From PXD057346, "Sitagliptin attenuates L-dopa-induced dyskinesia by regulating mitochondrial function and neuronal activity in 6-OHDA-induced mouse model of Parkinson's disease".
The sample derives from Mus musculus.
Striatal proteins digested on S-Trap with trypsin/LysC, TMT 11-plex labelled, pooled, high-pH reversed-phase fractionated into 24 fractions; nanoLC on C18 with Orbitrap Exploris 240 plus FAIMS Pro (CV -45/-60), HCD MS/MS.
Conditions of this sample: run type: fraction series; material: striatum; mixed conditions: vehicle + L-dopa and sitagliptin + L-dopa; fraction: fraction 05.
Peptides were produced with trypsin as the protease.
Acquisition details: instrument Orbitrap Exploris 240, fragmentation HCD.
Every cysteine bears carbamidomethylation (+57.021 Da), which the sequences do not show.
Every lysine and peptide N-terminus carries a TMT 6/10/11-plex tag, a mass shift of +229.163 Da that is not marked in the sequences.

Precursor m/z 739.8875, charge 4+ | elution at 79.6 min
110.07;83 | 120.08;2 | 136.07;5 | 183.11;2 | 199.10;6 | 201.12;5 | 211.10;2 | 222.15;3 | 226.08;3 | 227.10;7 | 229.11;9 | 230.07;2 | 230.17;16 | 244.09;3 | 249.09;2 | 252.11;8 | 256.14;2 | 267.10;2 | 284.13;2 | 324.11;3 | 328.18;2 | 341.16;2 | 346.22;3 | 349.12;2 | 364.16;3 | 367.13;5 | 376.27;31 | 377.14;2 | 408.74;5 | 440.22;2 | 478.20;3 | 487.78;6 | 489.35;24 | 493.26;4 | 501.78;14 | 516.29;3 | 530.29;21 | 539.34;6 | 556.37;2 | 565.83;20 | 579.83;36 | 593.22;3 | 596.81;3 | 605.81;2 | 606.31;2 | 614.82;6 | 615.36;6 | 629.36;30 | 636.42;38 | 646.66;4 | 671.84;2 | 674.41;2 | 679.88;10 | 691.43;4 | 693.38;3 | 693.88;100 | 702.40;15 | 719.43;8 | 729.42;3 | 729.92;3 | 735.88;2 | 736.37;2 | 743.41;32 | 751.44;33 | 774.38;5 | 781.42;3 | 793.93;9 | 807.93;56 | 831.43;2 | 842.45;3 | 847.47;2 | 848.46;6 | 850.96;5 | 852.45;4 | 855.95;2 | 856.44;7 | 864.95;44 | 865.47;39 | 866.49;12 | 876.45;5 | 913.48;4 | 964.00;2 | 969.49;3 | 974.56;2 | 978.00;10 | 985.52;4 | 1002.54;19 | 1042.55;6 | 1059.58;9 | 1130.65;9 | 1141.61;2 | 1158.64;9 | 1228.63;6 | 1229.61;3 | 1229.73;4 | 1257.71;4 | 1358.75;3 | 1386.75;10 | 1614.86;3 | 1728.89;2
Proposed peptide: GRLYPWGVVEVENPEHNDFLK
Reliability: 0.99
Mods: only the fixed ones | Chemical formula: C131[13C]8H208N32[15N]2O37 | Calculated mass: 2955.5649 Da | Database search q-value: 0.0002 | Source protein: Septin-2 (Septin2, P42208) | Residues: 255-275 | Taxon: Mus musculus | Observed mass: 2955.521 Da | Order taken from the database: G1-R2, W6-G7, H16-N17
Interpreted peaks:
ion	m/z
y1	376.27
y2	489.35
y3	636.42
y4	751.44
y6	1002.54
y6^2	501.78
y8	1228.63
y8^2	614.82
y9^2	671.84
y10^2	736.37
b2^2	222.15
b3	556.37
b4	719.43
b5^2	408.74
b7	1059.58
b7^2	530.29
b8	1158.64
b8^2	579.83
b9	1257.71
b9^2	629.36
b10	1386.75
b10^2	693.88
b11^2	743.41
b12	1614.86
b12^2	807.93
b13	1728.89
b13^2	864.95
b14^2	913.48
b15^2	978.00
b18^3	774.38
y5-H2O	847.47
y5-NH3	848.46
y6-NH3	985.52
y6-NH3^2	493.26
y8-H2O^2	605.81
y8-NH3^2	606.31
b3-NH3	539.34
b4-NH3	702.40
b7-NH3	1042.55
b8-NH3	1141.61
b13-H2O^2	855.95
b13-NH3^2	856.44
b15-NH3^2	969.49
a4	691.43
a8	1130.65
a10	1358.75
internal PE-CO	199.10
internal VE-CO	201.12
internal VE-H2O	211.10
internal EN-H2O	226.08
internal PE	227.10
internal VE	229.11
internal ND	230.07
internal EN	244.09
internal EH-H2O	249.09
internal HN	252.11
internal PW-CO	256.14
internal EH	267.10
internal PW	284.13
internal VVE	328.18
internal PWG	341.16
internal PEH	364.16
internal HND	367.13
internal NDF	377.14
internal PWGV	440.22
internal NPEH	478.20
internal PEHND	593.22
immonium H	110.07
immonium F	120.08
immonium Y	136.07
whole tag	230.17